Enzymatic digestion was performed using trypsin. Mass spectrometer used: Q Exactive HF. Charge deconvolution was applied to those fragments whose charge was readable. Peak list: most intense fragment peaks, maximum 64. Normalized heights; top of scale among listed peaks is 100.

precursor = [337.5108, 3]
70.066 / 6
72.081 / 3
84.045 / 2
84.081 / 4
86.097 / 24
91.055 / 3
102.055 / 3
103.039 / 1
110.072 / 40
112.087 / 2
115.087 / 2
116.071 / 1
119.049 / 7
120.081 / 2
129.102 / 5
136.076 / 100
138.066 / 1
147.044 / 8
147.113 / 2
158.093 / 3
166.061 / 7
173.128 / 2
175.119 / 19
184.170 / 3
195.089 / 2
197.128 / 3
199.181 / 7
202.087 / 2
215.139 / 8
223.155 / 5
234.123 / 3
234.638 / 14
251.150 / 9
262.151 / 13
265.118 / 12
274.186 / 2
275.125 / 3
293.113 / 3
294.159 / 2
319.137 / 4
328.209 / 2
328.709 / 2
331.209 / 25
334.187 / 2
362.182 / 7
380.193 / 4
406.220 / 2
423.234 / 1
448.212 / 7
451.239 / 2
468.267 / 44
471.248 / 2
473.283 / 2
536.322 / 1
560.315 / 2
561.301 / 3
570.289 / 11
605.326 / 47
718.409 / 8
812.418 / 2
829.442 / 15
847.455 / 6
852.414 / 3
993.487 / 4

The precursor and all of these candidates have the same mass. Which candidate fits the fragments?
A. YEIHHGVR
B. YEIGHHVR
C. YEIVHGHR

Option: A; peptide: YEIHHGVR. Totals of matched b and y ions: 9 for A, 6 for B and 5 for C.

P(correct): 0.99
Fragment matches:
72.081,imm(V)
84.045,imm(E-H2O)
86.097,imm(L/I)
102.055,imm(E)
110.072,imm(H)
112.087,imm(R-NH3)
136.076,imm(Y)
158.093,y1-NH3
175.119,y1
195.089,HG internal
223.155,IH-CO internal
234.638,y4++
251.150,IH internal
265.118,a2
274.186,y2
275.125,HH internal
293.113,b2
294.159,HGV internal
331.209,y3
362.182,EIH-H2O internal
380.193,EIH internal
451.239,y4-NH3
468.267,y4
605.326,y5
718.409,y6
829.442,y7-H2O
847.455,y7